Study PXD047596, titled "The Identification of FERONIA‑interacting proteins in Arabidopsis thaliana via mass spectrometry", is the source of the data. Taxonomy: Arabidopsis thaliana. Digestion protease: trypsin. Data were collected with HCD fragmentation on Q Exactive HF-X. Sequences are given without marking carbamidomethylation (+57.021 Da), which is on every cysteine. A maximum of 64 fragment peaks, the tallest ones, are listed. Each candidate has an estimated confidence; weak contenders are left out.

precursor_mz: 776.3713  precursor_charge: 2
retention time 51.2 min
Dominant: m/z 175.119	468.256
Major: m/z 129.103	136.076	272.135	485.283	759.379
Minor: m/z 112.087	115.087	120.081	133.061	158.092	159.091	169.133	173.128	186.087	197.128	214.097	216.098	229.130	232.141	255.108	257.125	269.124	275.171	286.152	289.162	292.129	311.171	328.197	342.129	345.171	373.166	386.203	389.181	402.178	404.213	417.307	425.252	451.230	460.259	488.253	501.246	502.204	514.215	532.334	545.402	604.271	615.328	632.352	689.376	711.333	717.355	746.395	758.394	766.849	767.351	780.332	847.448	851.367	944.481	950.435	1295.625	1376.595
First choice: NAASTYNILNEEGR [almost certain]
Molecular formula: C64H102N20O25
Precursor mass error: -2.9 ppm
Matched intensity: 24%
Cleavages seen: 7 of 13
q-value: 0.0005
Peak assignments: 175.119 is y1, 232.141 is y2, 604.271 is y5, 717.355 is y6, 944.481 is y8, 1295.625 is y11, 186.087 is b2, 257.125 is b3, 158.092 is a2, 229.130 is a3, 112.087 is imm(R-NH3), 136.076 is imm(Y)